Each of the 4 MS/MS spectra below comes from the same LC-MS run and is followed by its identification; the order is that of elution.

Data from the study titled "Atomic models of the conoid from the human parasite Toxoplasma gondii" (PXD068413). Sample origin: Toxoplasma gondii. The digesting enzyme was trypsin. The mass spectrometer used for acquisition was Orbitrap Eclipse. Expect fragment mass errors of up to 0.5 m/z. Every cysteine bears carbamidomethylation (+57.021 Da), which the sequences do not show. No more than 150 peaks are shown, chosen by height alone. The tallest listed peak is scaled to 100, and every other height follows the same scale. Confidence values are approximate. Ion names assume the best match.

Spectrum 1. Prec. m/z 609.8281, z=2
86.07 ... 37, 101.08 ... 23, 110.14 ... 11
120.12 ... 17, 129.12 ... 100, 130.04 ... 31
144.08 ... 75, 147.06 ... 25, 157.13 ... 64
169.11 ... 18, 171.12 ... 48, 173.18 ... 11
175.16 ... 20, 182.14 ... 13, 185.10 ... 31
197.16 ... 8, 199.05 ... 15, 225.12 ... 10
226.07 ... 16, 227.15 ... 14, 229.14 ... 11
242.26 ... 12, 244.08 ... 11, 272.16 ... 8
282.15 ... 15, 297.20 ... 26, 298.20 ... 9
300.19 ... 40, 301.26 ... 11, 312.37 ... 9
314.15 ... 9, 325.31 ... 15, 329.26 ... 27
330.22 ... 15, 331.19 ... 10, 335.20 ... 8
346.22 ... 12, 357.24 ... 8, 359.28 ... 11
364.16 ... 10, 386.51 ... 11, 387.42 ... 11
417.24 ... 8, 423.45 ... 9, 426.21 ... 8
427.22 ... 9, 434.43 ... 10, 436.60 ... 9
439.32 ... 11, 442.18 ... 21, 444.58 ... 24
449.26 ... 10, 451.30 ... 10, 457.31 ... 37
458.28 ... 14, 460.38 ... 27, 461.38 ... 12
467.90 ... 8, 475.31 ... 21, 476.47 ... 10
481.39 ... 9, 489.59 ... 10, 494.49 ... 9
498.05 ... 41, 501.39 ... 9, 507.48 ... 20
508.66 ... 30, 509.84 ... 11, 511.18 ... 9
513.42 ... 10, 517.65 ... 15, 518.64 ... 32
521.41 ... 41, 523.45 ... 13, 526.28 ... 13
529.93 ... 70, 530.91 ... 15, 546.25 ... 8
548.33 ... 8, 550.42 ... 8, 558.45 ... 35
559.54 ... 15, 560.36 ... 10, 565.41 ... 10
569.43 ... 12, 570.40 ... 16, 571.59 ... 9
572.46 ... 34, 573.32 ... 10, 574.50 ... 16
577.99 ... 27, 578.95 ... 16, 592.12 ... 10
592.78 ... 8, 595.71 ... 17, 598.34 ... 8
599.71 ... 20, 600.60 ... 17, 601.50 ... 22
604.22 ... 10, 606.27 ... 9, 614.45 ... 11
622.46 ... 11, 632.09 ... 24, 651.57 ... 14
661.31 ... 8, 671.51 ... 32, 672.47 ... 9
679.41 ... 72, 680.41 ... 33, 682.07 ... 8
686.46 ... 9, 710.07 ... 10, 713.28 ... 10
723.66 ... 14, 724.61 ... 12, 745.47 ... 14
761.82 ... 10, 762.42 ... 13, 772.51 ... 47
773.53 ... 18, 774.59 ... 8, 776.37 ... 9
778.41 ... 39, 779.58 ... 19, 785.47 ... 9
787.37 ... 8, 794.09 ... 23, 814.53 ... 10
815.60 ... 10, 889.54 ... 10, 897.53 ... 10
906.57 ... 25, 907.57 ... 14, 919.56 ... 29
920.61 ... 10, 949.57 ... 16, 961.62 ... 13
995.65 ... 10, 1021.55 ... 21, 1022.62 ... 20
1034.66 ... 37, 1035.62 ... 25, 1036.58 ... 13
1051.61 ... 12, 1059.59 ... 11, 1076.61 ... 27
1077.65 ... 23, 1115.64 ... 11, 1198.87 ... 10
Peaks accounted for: 175.16 y1 +R, 329.26 y3 +PG, 457.31 y4 +K, 572.46 y5 +D, 671.51 y6 +V, 772.51 y7 +T, 919.56 y8 +F, 1034.66 y9 +D, 185.10 b2 +AL, 300.19 b3 +D, 548.33 b5 +FT, 762.42 b7 +VD, 439.32 y4-18, 282.15 b3-18, 272.16 a3, 157.13 a2 or y1-18, 86.07 L/I immonium, 120.12 F immonium, 458.28 y4 13C, 573.32 y5 13C, 672.47 y6 13C, 773.53 y7 13C, 920.61 y8 13C, 1035.62 y9 13C
Top hit: ALDFTVDKPGR - 99%

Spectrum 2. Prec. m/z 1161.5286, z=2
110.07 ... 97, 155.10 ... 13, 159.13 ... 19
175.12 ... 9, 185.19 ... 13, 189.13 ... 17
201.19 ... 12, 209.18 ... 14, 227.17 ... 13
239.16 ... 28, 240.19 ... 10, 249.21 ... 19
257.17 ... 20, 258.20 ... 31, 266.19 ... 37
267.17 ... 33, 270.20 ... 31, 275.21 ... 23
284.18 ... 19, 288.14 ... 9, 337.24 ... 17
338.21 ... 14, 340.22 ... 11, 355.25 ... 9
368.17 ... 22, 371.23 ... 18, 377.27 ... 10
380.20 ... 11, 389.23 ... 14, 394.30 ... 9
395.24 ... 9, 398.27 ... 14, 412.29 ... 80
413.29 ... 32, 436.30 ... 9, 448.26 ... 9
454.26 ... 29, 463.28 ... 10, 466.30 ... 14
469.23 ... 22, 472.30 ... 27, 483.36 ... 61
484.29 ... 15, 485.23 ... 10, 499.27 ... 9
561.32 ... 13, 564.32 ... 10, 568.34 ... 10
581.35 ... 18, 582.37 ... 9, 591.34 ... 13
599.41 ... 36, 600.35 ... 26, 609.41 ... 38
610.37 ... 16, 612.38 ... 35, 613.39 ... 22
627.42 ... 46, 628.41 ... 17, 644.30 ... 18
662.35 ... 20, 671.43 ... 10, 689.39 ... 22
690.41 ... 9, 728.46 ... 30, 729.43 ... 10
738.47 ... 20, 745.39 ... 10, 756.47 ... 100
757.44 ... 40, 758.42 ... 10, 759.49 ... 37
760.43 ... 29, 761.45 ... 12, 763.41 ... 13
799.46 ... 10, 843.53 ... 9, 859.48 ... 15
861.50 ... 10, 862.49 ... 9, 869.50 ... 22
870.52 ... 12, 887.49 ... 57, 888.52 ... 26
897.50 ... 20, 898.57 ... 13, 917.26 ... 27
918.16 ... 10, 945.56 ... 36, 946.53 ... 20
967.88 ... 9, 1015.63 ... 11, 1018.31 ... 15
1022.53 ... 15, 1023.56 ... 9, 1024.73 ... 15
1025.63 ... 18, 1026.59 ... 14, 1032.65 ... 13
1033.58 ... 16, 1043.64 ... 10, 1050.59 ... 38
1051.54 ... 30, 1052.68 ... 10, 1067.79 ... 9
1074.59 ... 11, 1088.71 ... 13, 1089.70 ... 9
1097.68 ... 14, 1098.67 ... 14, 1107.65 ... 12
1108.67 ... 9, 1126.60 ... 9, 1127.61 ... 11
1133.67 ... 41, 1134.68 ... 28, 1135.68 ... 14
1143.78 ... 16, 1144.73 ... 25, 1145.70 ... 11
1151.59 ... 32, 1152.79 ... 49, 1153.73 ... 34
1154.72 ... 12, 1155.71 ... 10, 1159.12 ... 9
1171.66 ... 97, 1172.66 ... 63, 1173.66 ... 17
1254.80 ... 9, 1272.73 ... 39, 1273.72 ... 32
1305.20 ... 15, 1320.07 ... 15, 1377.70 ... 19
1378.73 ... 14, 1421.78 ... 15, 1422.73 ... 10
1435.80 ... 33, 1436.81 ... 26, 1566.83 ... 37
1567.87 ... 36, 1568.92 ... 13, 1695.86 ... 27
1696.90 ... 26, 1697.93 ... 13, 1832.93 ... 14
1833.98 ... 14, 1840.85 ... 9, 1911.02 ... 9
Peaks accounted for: 275.21 y2 +QK, 412.29 y3 +H, 483.36 y4 +A, 612.38 y5 +E, 759.49 y6 +F, 945.56 y7 +W, 1074.59 y8 +E, 1171.66 y9 +P, 1272.73 y10 +T, 1435.80 y11 +Y, 1566.83 y12 +M, 1695.86 y13 +E, 1832.93 y14 +H, 1067.79 y17^2 +VTT, 189.13 b2 +ST, 288.14 b3 +V, 389.23 b4 +T, 627.42 b6 +TH, 756.47 b7 +E, 887.49 b8 +M, 1050.59 b9 +Y, 1151.59 b10 +T, 1377.70 b12 +PE, 1911.02 b16, 258.20 y2-17, 394.30 y3-18, 466.30 y4-17, 270.20 b3-18, 371.23 b4-18, 472.30 b5-18, 609.41 b6-18, 738.47 b7-18, 869.50 b8-18, 1133.67 b10-18, 599.41 a6, 728.46 a7, 859.48 a8, 1152.79 p-18^2, 110.07 H immonium, 159.13 W immonium, 484.29 y4 13C, 610.37 b6-18 13C, 628.41 b6 13C, 757.44 b7 13C, 870.52 b8-18 13C, 888.52 b8 13C, 946.53 y7 13C, 1051.54 b9 13C, 1134.68 b10-18 13C, 1172.66 y9 13C, 1273.72 y10 13C, 1378.73 b12 13C, 1436.81 y11 13C, 1567.87 y12 13C, 1696.90 y13 13C, 1833.98 y14 13C
Top hit: STVTTHEMYTPEWFEAHQK - 99%

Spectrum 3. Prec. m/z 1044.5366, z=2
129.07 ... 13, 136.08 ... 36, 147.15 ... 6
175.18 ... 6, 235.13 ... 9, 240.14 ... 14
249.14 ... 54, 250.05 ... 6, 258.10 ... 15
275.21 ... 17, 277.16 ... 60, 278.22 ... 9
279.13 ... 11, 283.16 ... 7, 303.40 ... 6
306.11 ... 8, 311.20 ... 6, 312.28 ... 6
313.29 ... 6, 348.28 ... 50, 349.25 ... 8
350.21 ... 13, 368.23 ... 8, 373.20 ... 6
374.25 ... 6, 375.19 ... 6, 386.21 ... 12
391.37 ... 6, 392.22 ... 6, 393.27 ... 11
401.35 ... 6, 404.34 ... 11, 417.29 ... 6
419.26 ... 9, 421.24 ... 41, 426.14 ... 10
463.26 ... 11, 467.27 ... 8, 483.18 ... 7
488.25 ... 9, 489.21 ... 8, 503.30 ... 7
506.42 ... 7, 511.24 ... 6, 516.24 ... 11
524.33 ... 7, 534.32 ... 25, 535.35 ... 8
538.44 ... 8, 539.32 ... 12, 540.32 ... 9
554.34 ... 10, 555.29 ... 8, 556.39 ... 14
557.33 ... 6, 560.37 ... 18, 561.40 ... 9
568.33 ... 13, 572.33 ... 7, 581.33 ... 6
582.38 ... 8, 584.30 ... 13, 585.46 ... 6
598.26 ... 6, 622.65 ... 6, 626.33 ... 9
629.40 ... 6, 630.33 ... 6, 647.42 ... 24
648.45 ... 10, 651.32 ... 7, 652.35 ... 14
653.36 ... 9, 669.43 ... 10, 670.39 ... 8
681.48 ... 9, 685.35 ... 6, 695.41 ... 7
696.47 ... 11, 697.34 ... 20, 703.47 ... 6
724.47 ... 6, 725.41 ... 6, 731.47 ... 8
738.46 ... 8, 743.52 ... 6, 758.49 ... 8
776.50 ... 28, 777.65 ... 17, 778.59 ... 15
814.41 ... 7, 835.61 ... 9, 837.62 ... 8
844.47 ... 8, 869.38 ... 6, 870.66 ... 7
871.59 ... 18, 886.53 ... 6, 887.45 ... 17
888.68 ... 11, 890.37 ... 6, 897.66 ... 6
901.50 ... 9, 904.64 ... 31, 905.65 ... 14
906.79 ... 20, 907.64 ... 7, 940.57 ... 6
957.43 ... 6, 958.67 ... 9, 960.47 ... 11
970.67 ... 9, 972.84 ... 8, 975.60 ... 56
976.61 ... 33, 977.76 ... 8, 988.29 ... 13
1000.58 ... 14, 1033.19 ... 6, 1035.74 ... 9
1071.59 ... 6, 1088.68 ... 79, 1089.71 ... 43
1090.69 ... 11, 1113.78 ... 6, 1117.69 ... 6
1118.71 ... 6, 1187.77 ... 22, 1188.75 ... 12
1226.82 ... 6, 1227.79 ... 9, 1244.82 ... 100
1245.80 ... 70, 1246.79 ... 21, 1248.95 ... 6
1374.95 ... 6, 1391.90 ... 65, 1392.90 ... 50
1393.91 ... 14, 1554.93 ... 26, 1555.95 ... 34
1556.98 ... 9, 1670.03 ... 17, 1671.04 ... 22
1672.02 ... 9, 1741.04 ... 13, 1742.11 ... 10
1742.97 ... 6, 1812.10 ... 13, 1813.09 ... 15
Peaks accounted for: 147.15 y1 +K, 275.21 y2 +K, 404.34 y3 +E, 503.30 y4 +V, 560.37 y5 +G, 647.42 y6 +S, 776.50 y7 +E, 904.64 y8 +Q, 975.60 y9 +A, 488.25 y9^2, 1088.68 y10 +L, 1187.77 y11 +V, 1244.82 y12 +G, 1391.90 y13 +F, 696.47 y13^2, 1554.93 y14 +Y, 1670.03 y15 +D, 835.61 y15^2, 1741.04 y16 +A, 1812.10 y17 +A, 906.79 y17^2, 988.29 y18^2 +Y, 277.16 b2 +IY, 348.28 b3 +A, 419.26 b4 +A, 534.32 b5 +D, 697.34 b6 +Y, 844.47 b7 +F, 901.50 b8 +G, 1000.58 b9 +V, 1113.78 b10 +L, 629.40 y6-18, 630.33 y6-17, 758.49 y7-18, 886.53 y8-18, 1071.59 y10-17, 1226.82 y12-18, 1227.79 y12-17, 401.35 b4-18, 516.24 b5-18, 249.14 a2, 391.37 a4, 506.42 a5, 669.43 a6, 1035.74 p-18^2, 136.08 Y immonium, 535.35 b5 13C, 561.40 y5 13C, 648.45 y6 13C, 777.65 y7 13C, 905.65 y8 13C, 976.61 y9 13C, 1089.71 y10 13C, 1188.75 y11 13C, 1245.80 y12 13C, 1392.90 y13 13C, 1742.11 y16 13C, 1813.09 y17 13C
Top hit: IYAADYFGVLAQESGVEKK - 99%

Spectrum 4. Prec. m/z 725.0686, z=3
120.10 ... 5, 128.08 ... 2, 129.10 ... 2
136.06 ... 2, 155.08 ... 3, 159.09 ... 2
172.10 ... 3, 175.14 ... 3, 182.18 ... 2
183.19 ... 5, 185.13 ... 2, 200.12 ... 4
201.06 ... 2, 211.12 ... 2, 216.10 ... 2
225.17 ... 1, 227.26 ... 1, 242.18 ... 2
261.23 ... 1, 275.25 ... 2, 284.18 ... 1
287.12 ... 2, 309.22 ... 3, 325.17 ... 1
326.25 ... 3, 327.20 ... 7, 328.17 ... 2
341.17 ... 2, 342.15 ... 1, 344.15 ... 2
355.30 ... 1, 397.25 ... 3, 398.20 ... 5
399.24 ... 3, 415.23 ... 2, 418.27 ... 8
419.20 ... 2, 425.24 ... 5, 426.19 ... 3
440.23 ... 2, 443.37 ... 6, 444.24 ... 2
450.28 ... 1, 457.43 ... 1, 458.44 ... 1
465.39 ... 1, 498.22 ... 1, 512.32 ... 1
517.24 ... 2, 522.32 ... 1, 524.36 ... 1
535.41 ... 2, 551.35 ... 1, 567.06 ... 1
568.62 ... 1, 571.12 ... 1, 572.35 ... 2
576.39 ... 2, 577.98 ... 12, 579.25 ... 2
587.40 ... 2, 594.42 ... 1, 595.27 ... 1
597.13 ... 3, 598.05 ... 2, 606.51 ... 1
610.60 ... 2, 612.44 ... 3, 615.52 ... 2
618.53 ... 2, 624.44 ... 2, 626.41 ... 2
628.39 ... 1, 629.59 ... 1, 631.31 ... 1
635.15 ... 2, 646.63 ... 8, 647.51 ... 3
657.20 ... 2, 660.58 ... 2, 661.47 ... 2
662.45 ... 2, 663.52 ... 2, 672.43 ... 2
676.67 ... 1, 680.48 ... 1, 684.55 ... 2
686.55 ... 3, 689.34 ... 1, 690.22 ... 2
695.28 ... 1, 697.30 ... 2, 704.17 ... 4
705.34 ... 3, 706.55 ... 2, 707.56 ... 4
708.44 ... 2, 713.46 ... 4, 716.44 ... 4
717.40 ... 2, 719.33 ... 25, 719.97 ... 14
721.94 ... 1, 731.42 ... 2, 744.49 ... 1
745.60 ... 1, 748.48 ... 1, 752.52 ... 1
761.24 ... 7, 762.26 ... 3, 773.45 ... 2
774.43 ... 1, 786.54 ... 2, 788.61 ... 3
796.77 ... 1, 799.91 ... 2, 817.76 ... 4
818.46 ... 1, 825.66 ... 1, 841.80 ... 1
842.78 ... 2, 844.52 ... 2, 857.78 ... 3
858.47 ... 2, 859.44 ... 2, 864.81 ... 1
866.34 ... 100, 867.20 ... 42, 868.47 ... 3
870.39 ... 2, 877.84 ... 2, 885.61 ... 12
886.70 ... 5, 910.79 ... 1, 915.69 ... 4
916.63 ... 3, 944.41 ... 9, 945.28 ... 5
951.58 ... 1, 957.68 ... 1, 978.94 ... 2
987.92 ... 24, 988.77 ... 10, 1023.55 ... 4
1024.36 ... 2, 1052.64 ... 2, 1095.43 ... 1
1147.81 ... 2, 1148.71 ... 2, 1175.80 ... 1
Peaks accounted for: 175.14 y1 +R, 646.63 y12^2, 866.34 y16^2, 577.98 y16^3, 944.41 y18^2 +GV, 987.92 y19^2 +S, 200.12 b2 +QA, 287.12 b3 +S, 443.37 b5 +GV, 773.45 y7-17, 844.52 y8-17, 182.18 b2-18, 425.24 b5-18, 172.10 a2, 719.33 p-18^3, 120.10 F immonium
Top hit: QASGVPLNDVFLAAFAGAIRR - 99%